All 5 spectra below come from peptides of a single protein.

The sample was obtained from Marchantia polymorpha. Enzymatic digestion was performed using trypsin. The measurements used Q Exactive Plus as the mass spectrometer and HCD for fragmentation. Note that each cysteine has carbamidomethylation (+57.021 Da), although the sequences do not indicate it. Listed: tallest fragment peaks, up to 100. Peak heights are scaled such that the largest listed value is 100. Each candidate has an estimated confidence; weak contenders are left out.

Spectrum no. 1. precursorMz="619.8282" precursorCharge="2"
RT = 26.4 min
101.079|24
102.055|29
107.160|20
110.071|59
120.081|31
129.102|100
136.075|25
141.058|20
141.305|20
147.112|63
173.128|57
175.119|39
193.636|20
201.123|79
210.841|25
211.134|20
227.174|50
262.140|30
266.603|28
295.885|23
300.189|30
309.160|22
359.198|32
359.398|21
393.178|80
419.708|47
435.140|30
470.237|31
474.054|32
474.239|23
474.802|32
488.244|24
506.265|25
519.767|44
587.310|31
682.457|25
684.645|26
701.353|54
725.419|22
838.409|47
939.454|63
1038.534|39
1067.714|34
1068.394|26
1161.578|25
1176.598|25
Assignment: SIVTHNVEPSR 0.99
What each peak is:
201.123 b2
939.454 y8
110.071 imm(H)
173.128 a2
701.353 y6
419.708 y7²⁺
838.409 y7
519.767 y9²⁺
175.119 y1
1038.534 y9
359.198 y3
587.310 y5
470.237 y8²⁺
300.189 b3
102.055 imm(E)
488.244 y4

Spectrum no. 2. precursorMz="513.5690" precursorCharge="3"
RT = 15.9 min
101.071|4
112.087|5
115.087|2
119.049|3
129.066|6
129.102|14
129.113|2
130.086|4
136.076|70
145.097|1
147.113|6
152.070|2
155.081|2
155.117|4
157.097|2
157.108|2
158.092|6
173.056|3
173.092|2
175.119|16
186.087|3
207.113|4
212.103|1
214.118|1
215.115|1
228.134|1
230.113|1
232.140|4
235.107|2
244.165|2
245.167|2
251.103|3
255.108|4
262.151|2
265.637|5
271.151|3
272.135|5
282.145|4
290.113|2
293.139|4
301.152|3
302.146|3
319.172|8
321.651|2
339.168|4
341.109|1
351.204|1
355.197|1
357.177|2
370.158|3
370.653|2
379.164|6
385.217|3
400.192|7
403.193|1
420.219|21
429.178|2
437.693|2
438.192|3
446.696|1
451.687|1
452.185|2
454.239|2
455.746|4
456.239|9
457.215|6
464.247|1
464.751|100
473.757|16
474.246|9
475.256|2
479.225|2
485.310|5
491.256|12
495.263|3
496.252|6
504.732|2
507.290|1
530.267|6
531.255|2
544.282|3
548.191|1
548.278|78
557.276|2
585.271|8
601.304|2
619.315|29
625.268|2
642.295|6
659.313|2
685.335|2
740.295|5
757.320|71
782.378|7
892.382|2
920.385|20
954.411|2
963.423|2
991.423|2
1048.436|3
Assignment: RNEGQGDYAGATSGR 0.99
What each peak is:
548.278 y6
757.320 b7
136.076 imm(Y)
619.315 y7
420.219 y4
920.385 b8
175.119 y1
491.256 y5
319.172 y3
585.271 b5
400.192 b3
782.378 y8
158.092 y1-NH3
642.295 b6
457.215 b4
129.066 AG internal
530.267 y6-H2O
379.164 b7²⁺
112.087 imm(R-NH3)
265.637 y6-H2O²⁺
740.295 b7-NH3
232.140 y2
101.071 imm(Q)
293.139 b5²⁺
207.113 YA-CO internal
370.158 b7-H2O²⁺
302.146 y3-NH3
301.152 y7-H2O²⁺
271.151 b2
186.087 GQ internal
173.056 GD internal
1048.436 b10
531.255 y6-NH3
601.304 y7-H2O
370.653 b7-NH3²⁺
963.423 a9
235.107 YA internal
155.081 AT-H2O internal
452.185 b8-NH3²⁺
991.423 b9
157.108 y1-H2O
129.113 a1
557.276 a5
321.651 b6²⁺
625.268 b6-NH3
173.092 AT internal
215.115 y2-NH3
145.097 AT-CO internal
212.103 GAT-H2O internal
451.687 b8-H2O²⁺
230.113 GAT internal
403.193 y4-NH3

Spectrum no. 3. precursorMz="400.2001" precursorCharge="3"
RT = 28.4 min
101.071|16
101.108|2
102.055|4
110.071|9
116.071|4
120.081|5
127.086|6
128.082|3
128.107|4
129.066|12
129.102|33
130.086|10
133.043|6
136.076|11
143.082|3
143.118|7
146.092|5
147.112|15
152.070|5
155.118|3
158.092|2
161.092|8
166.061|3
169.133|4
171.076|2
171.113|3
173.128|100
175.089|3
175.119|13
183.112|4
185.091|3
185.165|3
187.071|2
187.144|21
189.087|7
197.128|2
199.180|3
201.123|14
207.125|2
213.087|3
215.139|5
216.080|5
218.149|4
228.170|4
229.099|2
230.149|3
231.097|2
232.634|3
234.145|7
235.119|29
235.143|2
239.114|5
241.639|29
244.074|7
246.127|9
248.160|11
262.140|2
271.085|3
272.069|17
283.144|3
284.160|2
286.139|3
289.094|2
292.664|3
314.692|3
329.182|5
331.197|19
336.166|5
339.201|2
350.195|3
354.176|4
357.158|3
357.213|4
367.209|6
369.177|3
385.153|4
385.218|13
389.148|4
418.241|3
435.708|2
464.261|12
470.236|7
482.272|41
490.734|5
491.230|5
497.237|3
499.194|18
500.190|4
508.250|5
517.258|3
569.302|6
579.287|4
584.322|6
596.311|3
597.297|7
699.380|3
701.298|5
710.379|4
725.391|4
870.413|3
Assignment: SLQCIDPHTK 0.99
What each peak is:
173.128 a2
482.272 y4
129.102 y1-H2O
241.639 y4²⁺
235.119 PH internal
101.071 imm(Q)
147.112 y1
201.123 b2
385.218 y3
464.261 y4-H2O
248.160 y2
130.086 y1-NH3
110.071 imm(H)
597.297 y5
367.209 y3-H2O
133.043 imm(C(cam))
491.230 y8-NH3²⁺
329.182 b3
239.114 HT internal
490.734 y8-H2O²⁺
336.166 PHT internal
116.071 y2-NH3²⁺
183.112 b2-H2O
389.148 CID internal
710.379 y6
579.287 y5-H2O
185.091 DP-CO internal
870.413 y7
213.087 DP internal
232.634 y4-H2O²⁺
230.149 y2-H2O
289.094 QC internal
101.108 imm(K)
207.125 PH-CO internal
435.708 y7²⁺

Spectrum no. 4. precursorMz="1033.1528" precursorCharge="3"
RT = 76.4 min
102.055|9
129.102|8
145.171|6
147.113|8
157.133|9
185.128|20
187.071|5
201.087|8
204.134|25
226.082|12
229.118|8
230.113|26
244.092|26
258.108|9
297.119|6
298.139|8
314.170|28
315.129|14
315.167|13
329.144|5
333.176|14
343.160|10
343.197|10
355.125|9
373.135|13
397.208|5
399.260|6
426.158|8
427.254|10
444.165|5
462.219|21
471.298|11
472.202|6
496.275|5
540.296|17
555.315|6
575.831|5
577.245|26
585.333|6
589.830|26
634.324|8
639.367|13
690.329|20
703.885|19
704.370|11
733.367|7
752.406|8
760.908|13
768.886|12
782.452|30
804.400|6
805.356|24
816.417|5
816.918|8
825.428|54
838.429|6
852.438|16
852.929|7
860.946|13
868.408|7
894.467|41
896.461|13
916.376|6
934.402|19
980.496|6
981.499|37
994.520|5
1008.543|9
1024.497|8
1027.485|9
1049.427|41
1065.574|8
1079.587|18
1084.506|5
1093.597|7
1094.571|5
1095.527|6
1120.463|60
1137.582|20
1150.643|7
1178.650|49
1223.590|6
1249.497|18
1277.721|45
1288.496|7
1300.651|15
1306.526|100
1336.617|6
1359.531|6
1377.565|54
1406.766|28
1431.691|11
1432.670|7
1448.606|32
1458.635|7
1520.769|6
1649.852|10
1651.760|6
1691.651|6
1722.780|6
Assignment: LAEIQARPEAVVENEAAGEADEDLDEEGK 0.99
What each peak is:
1306.526 y12
1120.463 y10
1377.565 y13
825.428 b15²⁺
1178.650 b11
1277.721 b12
1049.427 y9
1448.606 y14
782.452 b7
314.170 b3
1406.766 b13
589.830 b11²⁺
577.245 y5
244.092 EN internal
204.134 y2
805.356 y7
462.219 y4
185.128 b2
690.329 y6
703.885 b13²⁺
934.402 y8
1249.497 y11
1079.587 b10
540.296 b10²⁺
852.438 b16-NH3²⁺
315.129 NEA internal
333.176 y3
760.908 b14²⁺
373.135 ENE internal
860.946 b16²⁺
639.367 b12²⁺
896.461 b17²⁺
315.167 y3-H2O
226.082 EN-H2O internal
343.160 VEN internal
427.254 b4
1649.852 b15
1008.543 b9
157.133 a2
102.055 imm(E)
1027.485 p-NH3³⁺
355.125 ENE-H2O internal
258.108 AGE internal
229.118 VE internal
298.139 PEA internal
147.113 y1
816.918 b15-NH3²⁺
129.102 y1-H2O
201.087 AE internal
555.315 b5
472.202 VENE internal
980.496 b19-H2O²⁺
297.119 NEA-H2O internal
399.260 a4
187.071 GE internal
329.144 EAAG internal
397.208 PEAV internal
816.417 b15-H2O²⁺
496.275 PEAVV internal

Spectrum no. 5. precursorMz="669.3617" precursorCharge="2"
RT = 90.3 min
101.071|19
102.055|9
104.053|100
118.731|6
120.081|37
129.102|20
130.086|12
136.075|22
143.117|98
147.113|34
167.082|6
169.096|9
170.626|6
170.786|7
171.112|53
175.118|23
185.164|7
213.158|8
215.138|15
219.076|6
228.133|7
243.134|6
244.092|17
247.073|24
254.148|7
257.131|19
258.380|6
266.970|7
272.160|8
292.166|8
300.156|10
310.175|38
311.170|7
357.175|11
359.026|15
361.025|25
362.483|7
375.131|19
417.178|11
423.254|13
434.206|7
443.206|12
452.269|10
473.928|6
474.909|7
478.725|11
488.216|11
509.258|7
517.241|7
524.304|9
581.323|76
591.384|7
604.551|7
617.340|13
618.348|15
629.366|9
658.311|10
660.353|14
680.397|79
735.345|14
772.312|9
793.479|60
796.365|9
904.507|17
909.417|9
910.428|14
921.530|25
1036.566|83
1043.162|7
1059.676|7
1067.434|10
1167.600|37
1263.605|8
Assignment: GLMDQLVGTIYK 0.99
What each peak is:
104.053 imm(M)
143.117 a2
1036.566 y9
680.397 y6
581.323 y5
793.479 y7
171.112 b2
310.175 y2
1167.600 y10
147.113 y1
921.530 y8
247.073 MD internal
136.075 imm(Y)
129.102 y1-H2O
101.071 imm(Q)
375.131 MDQ internal
244.092 DQ internal
904.507 y8-NH3
215.138 TI internal
660.353 p-H2O²⁺
423.254 y3
130.086 y1-NH3
357.175 DQL internal
488.216 LMDQ internal
417.178 b4
452.269 y8-H2O²⁺
658.311 b6
524.304 y4
272.160 GTI internal
213.158 LV internal
292.166 y2-H2O
254.148 GTI-H2O internal
185.164 LV-CO internal

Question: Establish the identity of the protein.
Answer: Eukaryotic translation initiation factor 3 subunit C (AXG93_1247s1120, A0A176WN22).

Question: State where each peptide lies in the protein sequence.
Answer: SLQCIDPHTK (382-391), LAEIQARPEAVVENEAAGEADEDLDEEGK (448-476), GLMDQLVGTIYK (509-520), SIVTHNVEPSR (799-809), RNEGQGDYAGATSGR (848-862).

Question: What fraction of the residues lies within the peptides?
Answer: The coverage comes to 77 of 981 residues, or 8%.